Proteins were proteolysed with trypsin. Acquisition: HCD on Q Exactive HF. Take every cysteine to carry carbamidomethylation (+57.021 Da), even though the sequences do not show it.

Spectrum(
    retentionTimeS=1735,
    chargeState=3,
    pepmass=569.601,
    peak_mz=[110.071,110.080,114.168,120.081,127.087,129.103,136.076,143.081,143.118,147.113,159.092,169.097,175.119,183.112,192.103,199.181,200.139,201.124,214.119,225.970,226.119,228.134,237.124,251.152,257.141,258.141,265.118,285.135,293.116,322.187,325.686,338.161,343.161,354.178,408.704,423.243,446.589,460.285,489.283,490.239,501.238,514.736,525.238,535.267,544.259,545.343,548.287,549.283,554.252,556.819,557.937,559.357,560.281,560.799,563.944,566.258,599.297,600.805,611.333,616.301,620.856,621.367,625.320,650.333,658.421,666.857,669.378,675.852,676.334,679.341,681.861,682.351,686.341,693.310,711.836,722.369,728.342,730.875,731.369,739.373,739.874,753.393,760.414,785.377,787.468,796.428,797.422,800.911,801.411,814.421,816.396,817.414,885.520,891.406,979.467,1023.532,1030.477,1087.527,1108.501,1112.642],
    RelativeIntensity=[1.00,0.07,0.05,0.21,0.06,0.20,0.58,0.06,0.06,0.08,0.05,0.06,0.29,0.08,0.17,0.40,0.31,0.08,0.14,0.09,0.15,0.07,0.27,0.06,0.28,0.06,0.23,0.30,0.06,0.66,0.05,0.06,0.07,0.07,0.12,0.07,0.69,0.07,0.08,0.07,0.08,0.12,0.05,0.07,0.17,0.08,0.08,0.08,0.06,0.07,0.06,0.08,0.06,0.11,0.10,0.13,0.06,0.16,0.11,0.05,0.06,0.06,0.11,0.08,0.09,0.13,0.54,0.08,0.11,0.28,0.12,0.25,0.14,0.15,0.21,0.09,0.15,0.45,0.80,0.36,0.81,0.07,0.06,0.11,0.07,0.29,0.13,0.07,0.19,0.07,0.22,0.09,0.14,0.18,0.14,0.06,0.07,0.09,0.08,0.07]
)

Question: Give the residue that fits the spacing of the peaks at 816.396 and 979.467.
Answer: The interval measures 163.071 and matches tyrosine (Y), residue mass 163.063.

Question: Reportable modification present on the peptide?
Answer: No, nothing to report.

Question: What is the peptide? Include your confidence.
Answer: HFAGSVEYHIEDFR (confident, 99%)

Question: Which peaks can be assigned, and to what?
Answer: {"110.071": "imm(H)", "322.187": "y2", "136.076": "imm(Y)", "285.135": "b2", "175.119": "y1", "257.141": "a2", "679.341": "y5", "816.396": "y6", "120.081": "imm(F)", "711.836": "y12^2", "891.406": "b8", "728.342": "b7", "693.310": "b12^2", "979.467": "y7", "566.258": "y4", "514.736": "b9^2", "408.704": "y6^2", "785.377": "y13^2", "1108.501": "y8", "490.239": "y7^2", "599.297": "b6", "338.161": "b3-H2O"}

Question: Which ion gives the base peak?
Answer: m/z 110.071, ion imm(H), the immonium ion of histidine.

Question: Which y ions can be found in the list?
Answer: y1, y2, y4, y5, y6, y7, y8, y12 and y13.

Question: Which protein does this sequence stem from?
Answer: Putative unconventional myosin-IXb-like isoform 2 (SMAX5B_006459, A0A2U9BIH7), residues 607 to 620 (not unique: other genes encoding it, 2).

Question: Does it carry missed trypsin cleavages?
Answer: No missed sites.